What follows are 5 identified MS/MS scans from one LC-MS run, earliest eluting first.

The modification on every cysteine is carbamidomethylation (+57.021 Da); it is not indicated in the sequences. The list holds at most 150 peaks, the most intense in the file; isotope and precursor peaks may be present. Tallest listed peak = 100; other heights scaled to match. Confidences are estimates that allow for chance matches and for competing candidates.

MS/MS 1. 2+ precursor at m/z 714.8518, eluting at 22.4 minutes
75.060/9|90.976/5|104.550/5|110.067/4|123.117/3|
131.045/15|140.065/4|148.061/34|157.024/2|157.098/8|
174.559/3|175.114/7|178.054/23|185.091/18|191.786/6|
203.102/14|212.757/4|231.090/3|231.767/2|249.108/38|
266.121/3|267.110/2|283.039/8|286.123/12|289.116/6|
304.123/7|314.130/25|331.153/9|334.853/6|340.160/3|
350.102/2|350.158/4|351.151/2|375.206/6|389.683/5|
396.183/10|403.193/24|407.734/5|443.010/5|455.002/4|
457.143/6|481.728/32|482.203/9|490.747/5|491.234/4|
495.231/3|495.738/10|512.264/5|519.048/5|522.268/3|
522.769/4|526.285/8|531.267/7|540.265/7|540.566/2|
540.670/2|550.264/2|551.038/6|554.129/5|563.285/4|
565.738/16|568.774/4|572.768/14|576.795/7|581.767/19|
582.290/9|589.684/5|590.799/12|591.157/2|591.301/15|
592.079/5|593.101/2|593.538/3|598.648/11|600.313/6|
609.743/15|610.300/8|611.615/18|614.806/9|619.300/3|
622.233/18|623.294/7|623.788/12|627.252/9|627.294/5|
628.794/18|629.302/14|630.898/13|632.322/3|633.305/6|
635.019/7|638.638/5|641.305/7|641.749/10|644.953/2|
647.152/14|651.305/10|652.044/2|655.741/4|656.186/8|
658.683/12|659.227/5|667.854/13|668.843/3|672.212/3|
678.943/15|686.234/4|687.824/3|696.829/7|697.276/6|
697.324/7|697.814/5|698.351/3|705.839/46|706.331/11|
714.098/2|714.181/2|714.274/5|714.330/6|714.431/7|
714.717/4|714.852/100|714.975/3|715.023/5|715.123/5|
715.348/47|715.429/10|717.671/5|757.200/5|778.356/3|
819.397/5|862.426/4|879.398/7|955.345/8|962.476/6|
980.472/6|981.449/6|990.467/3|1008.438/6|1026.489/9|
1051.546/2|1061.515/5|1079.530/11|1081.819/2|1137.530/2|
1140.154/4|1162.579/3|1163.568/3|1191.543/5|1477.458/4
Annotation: 705.839 parent-H2O++, 249.108 y2, 148.061 y1, 481.728 b9-H2O++, 628.794 y11++, 591.301 b11++ 13C, 286.123 b3-H2O, 590.799 b11++, 706.331 parent-NH3++, 1079.530 b10, 1026.489 y9, 540.265 b5, 641.305 b6, 531.267 b10-H2O++, 623.294 b6-H2O, 879.398 b8, 633.305 y6-H2O, 980.472 b9, 1061.515 b10-H2O, 389.683 b7++, 512.264 a5, 563.285 y10++, 350.158 y3, 632.322 b12-H2O++, 778.356 b7, 1162.579 b11-H2O, 340.160 internal THT, 550.264 y5
Interpretation: ATMVHTHTTVTTE, 0.90

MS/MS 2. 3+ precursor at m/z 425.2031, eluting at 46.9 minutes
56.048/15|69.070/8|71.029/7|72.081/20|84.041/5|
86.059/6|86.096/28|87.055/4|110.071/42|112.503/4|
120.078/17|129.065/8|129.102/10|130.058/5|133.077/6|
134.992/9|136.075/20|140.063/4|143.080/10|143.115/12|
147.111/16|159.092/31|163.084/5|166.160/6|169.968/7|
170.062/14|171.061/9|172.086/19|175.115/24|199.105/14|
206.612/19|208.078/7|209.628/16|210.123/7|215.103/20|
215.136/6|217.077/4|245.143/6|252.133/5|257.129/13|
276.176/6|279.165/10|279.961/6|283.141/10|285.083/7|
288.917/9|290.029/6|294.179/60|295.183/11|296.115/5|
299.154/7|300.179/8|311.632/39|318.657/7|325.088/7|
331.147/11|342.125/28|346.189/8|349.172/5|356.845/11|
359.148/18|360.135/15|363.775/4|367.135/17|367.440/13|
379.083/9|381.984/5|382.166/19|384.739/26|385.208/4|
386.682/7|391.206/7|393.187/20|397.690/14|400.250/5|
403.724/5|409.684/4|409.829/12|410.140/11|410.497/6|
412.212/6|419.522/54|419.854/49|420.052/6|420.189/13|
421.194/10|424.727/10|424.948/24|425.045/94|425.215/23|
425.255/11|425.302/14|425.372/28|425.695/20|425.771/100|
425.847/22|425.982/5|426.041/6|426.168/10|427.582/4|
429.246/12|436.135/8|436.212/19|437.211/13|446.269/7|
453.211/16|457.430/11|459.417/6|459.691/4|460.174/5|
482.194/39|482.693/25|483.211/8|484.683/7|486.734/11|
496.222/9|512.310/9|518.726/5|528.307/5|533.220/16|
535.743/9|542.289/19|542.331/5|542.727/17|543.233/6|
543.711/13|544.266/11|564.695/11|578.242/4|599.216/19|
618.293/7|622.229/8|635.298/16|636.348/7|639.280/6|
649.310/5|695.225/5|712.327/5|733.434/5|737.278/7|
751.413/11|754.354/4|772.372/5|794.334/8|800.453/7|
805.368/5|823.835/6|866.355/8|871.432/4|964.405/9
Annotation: 294.179 y2, 419.522 parent-NH3+++, 419.854 parent-NH3+++ 13C, 110.071 imm(H), 159.092 imm(W), 342.125 internal PED, 72.081 imm(V), 436.212 y7++, 120.078 imm(F), 635.298 y5, 147.111 y1, 420.189 parent-NH3+++ 13C2, 295.183 y2 13C, 486.734 y8++, 544.266 y9++, 129.102 y1-H2O, 535.743 y9-NH3++, 386.682 y6++, 639.280 b5, 871.432 y7, 754.354 y6-H2O
Interpretation: WDTVHPEDFK, 0.99

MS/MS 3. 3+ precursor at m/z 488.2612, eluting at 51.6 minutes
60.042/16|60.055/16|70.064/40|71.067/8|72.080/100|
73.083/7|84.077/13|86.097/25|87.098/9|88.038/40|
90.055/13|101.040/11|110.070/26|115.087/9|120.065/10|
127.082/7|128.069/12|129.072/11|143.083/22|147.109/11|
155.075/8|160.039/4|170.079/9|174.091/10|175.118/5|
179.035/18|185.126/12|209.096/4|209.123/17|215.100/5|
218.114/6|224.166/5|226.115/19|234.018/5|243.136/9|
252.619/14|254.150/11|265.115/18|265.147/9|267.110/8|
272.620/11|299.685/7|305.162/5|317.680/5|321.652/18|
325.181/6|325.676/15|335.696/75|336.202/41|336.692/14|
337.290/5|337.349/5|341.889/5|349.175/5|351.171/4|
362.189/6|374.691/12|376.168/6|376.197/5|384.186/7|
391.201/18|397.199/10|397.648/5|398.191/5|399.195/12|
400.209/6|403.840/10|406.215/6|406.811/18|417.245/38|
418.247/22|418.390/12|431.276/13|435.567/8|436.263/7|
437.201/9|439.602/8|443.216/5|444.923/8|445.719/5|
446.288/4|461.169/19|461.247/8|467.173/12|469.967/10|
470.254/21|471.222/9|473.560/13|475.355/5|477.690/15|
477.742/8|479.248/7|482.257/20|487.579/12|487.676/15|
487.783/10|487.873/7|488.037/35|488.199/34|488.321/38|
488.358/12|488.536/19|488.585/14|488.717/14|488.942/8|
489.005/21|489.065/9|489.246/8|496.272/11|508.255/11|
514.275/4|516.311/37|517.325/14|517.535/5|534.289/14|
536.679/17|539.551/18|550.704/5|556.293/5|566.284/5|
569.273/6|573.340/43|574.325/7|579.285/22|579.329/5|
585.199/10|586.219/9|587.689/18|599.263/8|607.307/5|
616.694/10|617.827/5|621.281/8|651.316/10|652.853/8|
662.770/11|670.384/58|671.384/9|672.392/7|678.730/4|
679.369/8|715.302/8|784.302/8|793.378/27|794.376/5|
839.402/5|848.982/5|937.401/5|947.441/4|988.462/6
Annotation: 72.080 imm(V), 335.696 y6++, 670.384 y6, 573.340 y5, 70.064 imm(P), 88.038 imm(D), 417.245 y3, 516.311 y4, 793.378 b8, 110.070 imm(H), 86.097 imm(L/I), 143.083 b2, 579.285 b6, 418.247 y3 13C, 482.257 parent-H2O+++, 209.123 y3++, 254.150 internal PGV, 496.272 internal PGVIE, 397.199 b8++, 671.384 y6 13C, 115.087 a2, 71.067 imm(P) 13C, 73.083 imm(V) 13C, 672.392 y6 13C2, 400.209 y3-NH3, 794.376 b8 13C, 175.118 y1, 445.719 b9++, 351.171 b4, 947.441 b10
Interpretation: AAAHLDVDPGVIER, 0.90

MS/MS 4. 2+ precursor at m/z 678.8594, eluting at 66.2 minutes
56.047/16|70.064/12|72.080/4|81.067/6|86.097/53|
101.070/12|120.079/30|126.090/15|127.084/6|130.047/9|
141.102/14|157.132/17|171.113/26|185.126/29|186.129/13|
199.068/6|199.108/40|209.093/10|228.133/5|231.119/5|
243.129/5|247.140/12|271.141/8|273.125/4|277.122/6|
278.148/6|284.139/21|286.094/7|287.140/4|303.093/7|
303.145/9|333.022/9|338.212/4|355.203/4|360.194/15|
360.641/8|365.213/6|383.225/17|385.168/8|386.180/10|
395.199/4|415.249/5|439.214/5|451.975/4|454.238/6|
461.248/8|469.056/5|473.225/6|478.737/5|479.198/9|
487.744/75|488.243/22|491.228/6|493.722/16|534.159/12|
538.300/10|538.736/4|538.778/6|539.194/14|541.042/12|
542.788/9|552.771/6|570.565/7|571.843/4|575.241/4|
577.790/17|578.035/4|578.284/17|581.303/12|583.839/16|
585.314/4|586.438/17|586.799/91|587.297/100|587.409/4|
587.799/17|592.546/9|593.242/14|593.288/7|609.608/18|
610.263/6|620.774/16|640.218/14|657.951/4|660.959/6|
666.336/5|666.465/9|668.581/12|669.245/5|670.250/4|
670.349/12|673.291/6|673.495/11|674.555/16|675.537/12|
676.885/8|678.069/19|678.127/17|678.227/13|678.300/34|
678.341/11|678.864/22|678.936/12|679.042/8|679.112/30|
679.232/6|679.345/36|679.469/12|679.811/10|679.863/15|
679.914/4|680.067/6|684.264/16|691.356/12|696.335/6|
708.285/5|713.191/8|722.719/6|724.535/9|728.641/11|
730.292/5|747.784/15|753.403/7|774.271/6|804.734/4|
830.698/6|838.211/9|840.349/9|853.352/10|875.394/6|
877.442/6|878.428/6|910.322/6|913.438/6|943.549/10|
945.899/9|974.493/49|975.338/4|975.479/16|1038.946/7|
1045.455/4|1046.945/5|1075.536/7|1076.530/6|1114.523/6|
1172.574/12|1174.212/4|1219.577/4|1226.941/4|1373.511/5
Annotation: 587.297 y10++ 13C, 586.799 y10++, 487.744 y8++, 86.097 imm(L/I), 974.493 y8, 185.126 b2, 488.243 y8++ 13C, 587.799 y10++ 13C2, 157.132 a2, 383.225 b4, 578.284 y10-NH3++, 577.790 y10-H2O++, 360.194 y3, 691.356 y6, 1172.574 y10, 581.303 internal PTPWV, 70.064 imm(P), 670.349 parent-NH3++, 461.248 y4, 1075.536 y9, 877.442 y7, 1076.530 y9 13C, 365.213 b4-H2O, 439.214 y7++, 478.737 y8-H2O++, 72.080 imm(V)
Interpretation: LAPTPWVMTANR, 0.99

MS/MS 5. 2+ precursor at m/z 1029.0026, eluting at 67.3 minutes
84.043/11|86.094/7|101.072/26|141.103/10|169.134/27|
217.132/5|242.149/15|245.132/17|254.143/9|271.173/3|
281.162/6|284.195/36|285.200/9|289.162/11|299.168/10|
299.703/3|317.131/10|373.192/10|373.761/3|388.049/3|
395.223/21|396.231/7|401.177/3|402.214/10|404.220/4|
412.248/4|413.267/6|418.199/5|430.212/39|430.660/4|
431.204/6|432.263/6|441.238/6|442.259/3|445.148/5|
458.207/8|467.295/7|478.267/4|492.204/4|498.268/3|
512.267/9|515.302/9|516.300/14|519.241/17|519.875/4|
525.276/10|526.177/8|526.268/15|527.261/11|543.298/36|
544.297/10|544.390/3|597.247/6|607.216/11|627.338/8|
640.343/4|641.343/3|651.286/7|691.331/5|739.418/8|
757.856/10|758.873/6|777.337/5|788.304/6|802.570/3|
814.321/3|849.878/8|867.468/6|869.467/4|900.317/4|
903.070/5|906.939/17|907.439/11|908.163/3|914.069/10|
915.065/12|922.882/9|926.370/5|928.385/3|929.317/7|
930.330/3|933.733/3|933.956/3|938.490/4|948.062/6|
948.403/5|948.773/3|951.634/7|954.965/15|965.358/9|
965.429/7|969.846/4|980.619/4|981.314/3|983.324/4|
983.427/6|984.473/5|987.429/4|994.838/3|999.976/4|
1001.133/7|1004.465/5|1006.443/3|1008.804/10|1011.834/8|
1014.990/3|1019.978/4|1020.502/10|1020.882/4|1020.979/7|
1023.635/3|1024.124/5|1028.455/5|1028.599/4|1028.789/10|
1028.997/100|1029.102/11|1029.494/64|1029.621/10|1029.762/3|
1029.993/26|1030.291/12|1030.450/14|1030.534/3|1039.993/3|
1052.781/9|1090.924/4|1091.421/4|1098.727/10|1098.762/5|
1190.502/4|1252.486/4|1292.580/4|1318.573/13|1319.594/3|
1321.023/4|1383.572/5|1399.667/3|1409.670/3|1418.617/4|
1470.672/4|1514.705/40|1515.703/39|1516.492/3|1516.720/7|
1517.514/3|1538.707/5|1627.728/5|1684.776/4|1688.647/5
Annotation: 1028.997 parent++, 1029.494 parent++ 13C, 1514.705 y13, 1515.703 y13 13C, 430.212 b4, 543.298 b5, 1029.993 parent++ 13C2, 101.072 imm(Q), 245.132 b2, 906.939 y16++, 526.268 b5-NH3, 1318.573 y11, 907.439 y16++ 13C, 289.162 y2, 373.192 b3, 402.214 a4, 544.297 b5 13C, 317.131 internal MQG, 757.856 y13++, 515.302 a5, 739.418 b7, 651.286 y11-NH3++, 867.468 b8, 418.199 y3, 1004.465 y8, 777.337 y6, 987.429 y8-NH3, 640.343 b6, 401.177 y3-NH3, 641.343 b6 13C
Interpretation: LMQGLPVQADLNEETENR, 0.99

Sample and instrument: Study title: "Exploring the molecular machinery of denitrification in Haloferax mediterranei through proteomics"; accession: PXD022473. Source organism: Haloferax mediterranei ATCC 33500. Sample conditions: strain: R-4 (ATCC 33500); material: membrane fraction (detergent micelles); genotype: wild type; treatment: anaerobic with 50 mM nitrate (denitrifying); time: 6 days anaerobic incubation; medium: 20% salt water with 0.5% yeast extract; extract: Triton X-100 solubilised membrane proteins; method: reversed-phase peptide LC, positive ESI QTOF, Auto MS/MS. Protease: trypsin. The spectra were recorded with CID fragmentation.